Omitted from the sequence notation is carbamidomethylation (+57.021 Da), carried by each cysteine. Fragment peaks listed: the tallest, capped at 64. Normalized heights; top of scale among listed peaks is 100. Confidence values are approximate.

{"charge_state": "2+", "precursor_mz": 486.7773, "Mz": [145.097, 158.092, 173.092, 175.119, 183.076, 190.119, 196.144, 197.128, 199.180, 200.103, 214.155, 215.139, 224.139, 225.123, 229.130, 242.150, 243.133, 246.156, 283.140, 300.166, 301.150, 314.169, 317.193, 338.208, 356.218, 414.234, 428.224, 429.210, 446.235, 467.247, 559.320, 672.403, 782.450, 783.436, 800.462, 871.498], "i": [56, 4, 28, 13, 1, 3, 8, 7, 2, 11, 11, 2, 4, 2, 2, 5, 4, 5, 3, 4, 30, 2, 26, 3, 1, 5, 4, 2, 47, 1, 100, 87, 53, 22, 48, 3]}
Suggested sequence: TAQIIEAAR
P(correct): 0.99
Chemical formula: C41H73N13O14
Share of listed intensity explained: 95%
Cleavages seen: 8 of 8
Protein match: Nucleolar protein 56 (nol-56, Q21276)
Protein positions: 247-255
Protein's organism: Caenorhabditis elegans
Precursor neutral mass: 971.540 Da
Residues the ladder does not order: none
Assignments: 175.119 = y1+; 246.156 = y2+; 317.193 = y3+; 446.235 = y4+; 559.320 = y5+; 672.403 = y6+; 800.462 = y7+; 871.498 = y8+; 173.092 = b2+; 301.150 = b3+; 414.234 = b4+; 158.092 = y1-NH3+; 229.130 = y2-NH3+; 300.166 = y3-NH3+; 428.224 = y4-H2O+; 429.210 = y4-NH3+; 782.450 = y7-H2O+; 783.436 = y7-NH3+; 283.140 = b3-H2O+; 145.097 = a2+; 200.103 = internal-AQ; 214.155 = internal-QI-CO; 215.139 = internal-IE-CO; 225.123 = internal-IE-H2O; 242.150 = internal-QI; 243.133 = internal-IE; 314.169 = internal-IEA; 338.208 = internal-IIE-H2O; 356.218 = internal-IIE

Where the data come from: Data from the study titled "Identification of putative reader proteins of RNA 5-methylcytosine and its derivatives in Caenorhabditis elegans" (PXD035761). The biological material was derived from Caenorhabditis elegans. Sample conditions: material: whole worm lysate, RNA bait pulldown; time: gravid adult; medium: NGM plates with E. coli HB101. Proteolytic enzyme: trypsin. Instrument used: Q Exactive. Fragment peaks have been charge-reduced to 1+ wherever their charge could be determined.